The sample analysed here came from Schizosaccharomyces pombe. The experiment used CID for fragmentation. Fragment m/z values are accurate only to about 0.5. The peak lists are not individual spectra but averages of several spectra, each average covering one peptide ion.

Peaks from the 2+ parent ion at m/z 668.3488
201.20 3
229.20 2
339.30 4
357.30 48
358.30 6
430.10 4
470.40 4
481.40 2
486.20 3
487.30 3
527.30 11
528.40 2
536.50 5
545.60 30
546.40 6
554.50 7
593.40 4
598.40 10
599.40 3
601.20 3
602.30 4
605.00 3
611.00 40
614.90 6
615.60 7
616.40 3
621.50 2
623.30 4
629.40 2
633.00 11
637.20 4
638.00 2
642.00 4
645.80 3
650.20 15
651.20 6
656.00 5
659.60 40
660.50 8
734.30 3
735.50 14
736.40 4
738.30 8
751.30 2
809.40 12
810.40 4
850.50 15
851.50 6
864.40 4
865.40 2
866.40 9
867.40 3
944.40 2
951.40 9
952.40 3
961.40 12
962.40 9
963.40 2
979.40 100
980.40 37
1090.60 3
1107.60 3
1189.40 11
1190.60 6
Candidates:
  DLQEDHAGIPLK	very high
Mods: none | Elemental formula: C58H94N16O20 | Matched intensity: 70% | Protein: Elongation factor 2 (eft201, O14460) | Position in protein: 544-555 | Taxon: Schizosaccharomyces pombe | Residues the ladder does not order: Q3-E4, P10-L11
Marked peaks: 357.30: y3 | 470.40: y4 | 527.30: y5 | 598.40: y6 | 735.50: y7 | 850.50: y8 | 1107.60: y10 | 554.50: y10 2+ | 611.00: y11 2+ | 229.20: b2 | 486.20: b4 | 601.20: b5 | 738.30: b6 | 809.40: b7 | 866.40: b8 | 1189.40: b11 | 1090.60: y10-NH3 | 545.60: y10-H2O 2+ | 961.40: b9-H2O | 201.20: a2 | 951.40: a9 | 979.40: y9 or b9 | 659.60: precursor-H2O 2+ | 358.30: y3 iso1 | 528.40: y5 iso1 | 599.40: y6 iso1 | 736.40: y7 iso1 | 810.40: b7 iso1 | 851.50: y8 iso1 | 867.40: b8 iso1 | 1190.60: b11 iso1